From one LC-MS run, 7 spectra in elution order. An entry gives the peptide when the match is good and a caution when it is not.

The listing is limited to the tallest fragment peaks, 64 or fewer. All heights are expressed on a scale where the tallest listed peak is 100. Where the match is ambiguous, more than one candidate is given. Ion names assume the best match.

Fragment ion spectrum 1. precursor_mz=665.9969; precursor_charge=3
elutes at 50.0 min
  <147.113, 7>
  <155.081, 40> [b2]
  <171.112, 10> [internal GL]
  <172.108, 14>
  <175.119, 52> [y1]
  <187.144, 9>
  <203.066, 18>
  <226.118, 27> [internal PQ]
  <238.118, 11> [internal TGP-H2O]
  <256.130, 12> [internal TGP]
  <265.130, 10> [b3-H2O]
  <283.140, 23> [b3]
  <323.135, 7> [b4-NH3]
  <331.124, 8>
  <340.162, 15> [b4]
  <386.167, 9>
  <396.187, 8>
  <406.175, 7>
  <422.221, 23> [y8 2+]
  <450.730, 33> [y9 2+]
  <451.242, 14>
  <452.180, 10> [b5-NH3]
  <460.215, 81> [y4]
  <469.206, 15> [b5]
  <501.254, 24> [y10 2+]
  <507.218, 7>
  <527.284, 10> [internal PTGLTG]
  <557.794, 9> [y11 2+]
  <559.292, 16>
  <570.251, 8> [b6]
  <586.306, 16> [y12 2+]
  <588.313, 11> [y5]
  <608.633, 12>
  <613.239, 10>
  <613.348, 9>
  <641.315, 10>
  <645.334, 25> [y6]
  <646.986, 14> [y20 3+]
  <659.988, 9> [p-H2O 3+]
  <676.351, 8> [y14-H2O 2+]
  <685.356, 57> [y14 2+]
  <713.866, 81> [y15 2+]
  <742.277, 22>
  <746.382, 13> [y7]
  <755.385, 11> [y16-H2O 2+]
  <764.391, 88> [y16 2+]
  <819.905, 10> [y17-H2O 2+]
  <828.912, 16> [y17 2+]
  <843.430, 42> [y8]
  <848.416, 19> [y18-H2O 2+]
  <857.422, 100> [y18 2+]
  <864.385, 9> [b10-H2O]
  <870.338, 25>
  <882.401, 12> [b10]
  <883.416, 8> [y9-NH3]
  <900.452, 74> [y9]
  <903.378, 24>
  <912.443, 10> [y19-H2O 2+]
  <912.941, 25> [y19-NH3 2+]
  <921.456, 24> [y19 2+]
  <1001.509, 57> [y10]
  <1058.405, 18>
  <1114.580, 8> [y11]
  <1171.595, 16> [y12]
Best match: GPQGETGPTGLTGPTGKP[+15.9949]GDR, 70%

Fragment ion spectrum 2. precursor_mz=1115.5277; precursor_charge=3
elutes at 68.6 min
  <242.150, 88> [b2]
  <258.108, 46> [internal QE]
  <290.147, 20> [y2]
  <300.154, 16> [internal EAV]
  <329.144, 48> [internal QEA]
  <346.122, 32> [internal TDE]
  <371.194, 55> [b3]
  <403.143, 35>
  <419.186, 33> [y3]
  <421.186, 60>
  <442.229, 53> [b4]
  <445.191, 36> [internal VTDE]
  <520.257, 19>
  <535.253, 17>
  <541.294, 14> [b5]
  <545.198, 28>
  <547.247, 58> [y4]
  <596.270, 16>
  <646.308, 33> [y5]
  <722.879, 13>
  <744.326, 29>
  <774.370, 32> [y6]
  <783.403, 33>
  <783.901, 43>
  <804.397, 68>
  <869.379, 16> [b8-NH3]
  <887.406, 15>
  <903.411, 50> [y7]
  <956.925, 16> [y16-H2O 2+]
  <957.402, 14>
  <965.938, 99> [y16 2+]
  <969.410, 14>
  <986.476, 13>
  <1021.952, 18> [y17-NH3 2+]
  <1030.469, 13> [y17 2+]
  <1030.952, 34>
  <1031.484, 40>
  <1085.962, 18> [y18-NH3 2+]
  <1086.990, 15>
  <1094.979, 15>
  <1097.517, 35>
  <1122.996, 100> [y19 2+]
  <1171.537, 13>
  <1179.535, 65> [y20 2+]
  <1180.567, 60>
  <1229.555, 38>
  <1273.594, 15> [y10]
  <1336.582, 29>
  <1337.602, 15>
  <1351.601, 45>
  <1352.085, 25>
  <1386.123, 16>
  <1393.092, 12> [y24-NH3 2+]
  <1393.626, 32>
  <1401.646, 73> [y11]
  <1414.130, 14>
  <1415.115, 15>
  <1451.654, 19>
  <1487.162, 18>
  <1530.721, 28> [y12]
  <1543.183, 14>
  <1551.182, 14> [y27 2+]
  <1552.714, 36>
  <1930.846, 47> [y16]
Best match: LQEAVTDEVIGQEPSSEEQNQKEQVQEDR at M+2, 98%
Modified residues: none
Calculated monoisotopic mass: 3341.5495 Da
Matched intensity: 55%
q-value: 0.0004

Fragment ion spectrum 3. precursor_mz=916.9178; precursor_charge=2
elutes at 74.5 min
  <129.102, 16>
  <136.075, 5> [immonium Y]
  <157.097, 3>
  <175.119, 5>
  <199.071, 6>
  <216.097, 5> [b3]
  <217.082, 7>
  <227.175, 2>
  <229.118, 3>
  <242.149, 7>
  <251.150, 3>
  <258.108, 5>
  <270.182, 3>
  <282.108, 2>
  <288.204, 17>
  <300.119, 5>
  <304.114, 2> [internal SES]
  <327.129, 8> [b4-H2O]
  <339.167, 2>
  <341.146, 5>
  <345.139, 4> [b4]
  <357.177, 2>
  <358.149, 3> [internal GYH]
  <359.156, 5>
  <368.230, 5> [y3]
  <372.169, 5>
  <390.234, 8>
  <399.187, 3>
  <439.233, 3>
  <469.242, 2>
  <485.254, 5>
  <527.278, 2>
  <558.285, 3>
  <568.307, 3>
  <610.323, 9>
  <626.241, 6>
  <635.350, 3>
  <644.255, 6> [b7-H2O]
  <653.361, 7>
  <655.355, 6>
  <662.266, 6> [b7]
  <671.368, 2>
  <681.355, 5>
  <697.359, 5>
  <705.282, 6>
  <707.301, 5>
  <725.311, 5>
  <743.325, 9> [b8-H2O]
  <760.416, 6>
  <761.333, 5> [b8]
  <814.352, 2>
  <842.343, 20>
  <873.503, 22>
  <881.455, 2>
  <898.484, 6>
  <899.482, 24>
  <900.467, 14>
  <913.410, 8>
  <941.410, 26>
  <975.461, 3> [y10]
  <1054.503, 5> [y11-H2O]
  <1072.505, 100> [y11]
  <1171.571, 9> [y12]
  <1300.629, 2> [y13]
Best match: GASESTEVPGGGSEGYHVL, 90%
Modified residues: none
Calculated monoisotopic mass: 1831.8224 Da
Mass error: -0.8 ppm
Matched intensity: 36%
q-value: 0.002
Cleavage: one end was not made by the enzyme

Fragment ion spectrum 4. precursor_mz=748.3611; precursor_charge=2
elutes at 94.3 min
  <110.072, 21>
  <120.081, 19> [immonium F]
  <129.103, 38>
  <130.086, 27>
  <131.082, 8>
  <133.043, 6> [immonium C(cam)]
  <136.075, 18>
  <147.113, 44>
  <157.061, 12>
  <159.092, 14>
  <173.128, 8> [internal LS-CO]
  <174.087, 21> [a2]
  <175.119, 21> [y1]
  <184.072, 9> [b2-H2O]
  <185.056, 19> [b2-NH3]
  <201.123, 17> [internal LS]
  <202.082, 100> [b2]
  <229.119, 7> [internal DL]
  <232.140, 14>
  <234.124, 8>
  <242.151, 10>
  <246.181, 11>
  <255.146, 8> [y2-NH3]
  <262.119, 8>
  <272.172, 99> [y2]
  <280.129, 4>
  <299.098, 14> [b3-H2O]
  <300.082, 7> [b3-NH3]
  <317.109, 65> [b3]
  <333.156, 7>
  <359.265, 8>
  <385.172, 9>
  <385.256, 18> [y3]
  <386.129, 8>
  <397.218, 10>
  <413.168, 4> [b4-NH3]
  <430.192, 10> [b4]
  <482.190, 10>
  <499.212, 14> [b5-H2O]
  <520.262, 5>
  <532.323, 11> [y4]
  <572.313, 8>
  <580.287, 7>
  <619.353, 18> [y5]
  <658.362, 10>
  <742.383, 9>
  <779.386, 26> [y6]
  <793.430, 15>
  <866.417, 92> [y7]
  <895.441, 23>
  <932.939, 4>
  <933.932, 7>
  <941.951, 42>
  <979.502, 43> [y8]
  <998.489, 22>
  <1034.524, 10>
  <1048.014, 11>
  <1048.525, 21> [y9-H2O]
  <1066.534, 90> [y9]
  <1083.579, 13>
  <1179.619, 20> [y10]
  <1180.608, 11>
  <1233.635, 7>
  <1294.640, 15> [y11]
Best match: NSDLSLSC[+57.0215]SFIPR, 99%
Modified residues: carbamidomethylation on C8
Calculated monoisotopic mass: 1494.7137 Da
Mass error: -4.0 ppm
Matched intensity: 62%
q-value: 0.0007
Cleavage: one end was not made by the enzyme

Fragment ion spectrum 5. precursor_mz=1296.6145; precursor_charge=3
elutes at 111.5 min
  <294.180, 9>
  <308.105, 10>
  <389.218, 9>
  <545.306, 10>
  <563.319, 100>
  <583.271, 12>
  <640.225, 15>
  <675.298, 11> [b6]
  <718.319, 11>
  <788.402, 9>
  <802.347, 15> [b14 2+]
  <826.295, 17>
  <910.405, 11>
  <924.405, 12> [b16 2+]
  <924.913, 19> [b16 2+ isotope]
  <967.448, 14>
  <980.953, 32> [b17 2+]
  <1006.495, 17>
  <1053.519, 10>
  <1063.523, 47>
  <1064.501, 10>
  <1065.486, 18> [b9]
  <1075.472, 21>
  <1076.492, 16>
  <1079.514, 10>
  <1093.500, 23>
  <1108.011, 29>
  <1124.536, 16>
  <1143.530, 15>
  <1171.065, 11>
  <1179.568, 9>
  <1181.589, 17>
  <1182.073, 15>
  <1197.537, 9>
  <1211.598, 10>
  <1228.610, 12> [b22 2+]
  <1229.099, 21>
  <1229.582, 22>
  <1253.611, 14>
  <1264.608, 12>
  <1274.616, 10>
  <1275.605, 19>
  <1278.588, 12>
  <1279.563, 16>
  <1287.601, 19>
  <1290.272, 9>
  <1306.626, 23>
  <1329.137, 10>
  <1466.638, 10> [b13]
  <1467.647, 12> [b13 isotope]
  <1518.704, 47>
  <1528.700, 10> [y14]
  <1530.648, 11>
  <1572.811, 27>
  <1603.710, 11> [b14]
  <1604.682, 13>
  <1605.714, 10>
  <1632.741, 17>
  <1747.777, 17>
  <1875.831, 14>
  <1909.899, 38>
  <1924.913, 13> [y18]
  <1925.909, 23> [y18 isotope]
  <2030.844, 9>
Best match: AMTYAHNYLGQTDHPFLPVTVVAEGKETNDFNSAF at M+3, 55%

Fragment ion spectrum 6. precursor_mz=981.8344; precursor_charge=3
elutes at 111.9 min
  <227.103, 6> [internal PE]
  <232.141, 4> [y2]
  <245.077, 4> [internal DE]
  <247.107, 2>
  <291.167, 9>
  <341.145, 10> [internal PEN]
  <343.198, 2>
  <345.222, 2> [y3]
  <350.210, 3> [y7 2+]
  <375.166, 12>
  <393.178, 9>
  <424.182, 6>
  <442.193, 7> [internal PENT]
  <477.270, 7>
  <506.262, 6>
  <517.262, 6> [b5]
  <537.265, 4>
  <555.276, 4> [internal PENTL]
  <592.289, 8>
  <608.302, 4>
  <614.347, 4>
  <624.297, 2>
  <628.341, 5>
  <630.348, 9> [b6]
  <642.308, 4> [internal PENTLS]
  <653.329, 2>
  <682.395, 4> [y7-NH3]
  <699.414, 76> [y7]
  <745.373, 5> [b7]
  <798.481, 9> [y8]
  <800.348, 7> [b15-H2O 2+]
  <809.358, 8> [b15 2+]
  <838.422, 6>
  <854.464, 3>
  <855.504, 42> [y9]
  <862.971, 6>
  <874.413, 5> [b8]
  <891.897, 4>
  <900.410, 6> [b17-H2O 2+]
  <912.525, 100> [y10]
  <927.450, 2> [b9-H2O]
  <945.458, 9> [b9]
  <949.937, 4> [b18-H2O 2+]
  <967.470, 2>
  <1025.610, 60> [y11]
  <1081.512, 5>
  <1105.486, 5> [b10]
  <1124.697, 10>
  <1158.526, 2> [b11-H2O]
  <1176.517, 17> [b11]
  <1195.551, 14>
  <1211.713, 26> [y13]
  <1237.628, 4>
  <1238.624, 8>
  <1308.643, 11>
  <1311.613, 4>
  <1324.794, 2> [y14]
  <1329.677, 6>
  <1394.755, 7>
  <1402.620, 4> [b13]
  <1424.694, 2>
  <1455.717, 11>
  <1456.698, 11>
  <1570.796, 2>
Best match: SKSDVIDEAC[+57.0215]APENTLSVIGGVPASVIGR at M+2, 90%; SKSDVIDEAC[+57.0215]APEN[+0.9840]TLSVIGGVPASVIGR at M+1, 5%
Modified residues: carbamidomethylation on C10
Calculated monoisotopic mass: 2940.4863 Da
Matched intensity: 69%
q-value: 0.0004

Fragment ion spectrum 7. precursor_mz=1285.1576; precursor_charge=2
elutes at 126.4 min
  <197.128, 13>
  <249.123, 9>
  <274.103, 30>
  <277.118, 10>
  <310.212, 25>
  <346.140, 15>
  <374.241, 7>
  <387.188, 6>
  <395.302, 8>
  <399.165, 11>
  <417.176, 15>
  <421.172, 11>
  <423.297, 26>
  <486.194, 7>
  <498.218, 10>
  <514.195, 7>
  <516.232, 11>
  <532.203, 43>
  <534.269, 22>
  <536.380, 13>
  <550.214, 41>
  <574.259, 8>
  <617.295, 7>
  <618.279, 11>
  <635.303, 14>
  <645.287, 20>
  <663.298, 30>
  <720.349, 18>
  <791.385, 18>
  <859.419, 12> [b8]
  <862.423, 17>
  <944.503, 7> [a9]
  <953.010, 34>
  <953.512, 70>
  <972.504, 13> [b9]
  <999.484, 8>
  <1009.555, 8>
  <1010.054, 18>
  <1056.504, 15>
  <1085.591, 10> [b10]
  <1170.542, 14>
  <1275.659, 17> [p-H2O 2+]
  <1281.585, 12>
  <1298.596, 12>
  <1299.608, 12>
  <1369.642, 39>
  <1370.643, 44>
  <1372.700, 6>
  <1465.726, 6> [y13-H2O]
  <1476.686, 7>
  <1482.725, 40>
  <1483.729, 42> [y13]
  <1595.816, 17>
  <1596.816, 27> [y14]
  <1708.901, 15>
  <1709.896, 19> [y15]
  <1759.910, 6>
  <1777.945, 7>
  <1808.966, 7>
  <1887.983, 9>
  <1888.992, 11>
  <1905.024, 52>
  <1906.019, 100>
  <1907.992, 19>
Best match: FNPWIGGSILASLGSFQQ[+0.9840]MWISK at M+1, 15%; FNPWIGGSILASLGSFQ[+0.9840]QMWISK at M+1, 10%

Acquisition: The analysed material came from Nematostella vectensis. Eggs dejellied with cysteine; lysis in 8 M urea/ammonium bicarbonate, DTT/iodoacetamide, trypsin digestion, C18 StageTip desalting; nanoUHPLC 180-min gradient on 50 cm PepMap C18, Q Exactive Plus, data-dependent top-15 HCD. The sample was digested using trypsin. Acquired with HCD fragmentation.